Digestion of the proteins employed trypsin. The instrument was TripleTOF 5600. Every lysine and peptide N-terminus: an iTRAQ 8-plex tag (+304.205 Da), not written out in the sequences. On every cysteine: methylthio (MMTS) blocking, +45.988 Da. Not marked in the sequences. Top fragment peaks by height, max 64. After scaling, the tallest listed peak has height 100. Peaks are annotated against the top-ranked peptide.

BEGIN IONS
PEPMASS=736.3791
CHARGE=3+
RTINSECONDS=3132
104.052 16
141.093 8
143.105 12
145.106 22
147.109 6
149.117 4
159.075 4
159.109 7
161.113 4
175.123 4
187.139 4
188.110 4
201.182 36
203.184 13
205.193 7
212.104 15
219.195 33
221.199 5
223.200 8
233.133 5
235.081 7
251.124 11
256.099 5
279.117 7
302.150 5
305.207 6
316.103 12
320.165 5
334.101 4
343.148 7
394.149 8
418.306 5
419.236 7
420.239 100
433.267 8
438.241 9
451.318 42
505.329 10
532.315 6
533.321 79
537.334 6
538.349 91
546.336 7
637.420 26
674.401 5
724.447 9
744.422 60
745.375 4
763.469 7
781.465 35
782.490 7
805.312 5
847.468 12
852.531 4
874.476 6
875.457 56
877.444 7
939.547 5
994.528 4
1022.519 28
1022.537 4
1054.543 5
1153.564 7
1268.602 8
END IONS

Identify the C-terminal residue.
K, lysine.

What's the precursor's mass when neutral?
2206.115 Da, calculated as (m/z − 1.00728) × 3.

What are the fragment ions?
451.318 → y1
538.349 → y2
637.420 → y3
724.447 → y4
781.465 → y5
939.547 → y7
420.239 → b1
533.321 → b2
744.422 → b4
875.457 → b5
1022.537 → b6
1153.564 → b7
1268.602 → b8
763.469 → y5-H2O
505.329 → a2
847.468 → a5
994.528 → a6
159.075 → SA internal
212.104 → PN internal
279.117 → MF internal
104.052 → imm(M)

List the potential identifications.
DIPNMFMDSAGSVSK
How sure: 99%

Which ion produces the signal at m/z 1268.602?
Peak m/z 1268.602 -> b8: the first 8 residues (DIPNMFMD), charge 1+.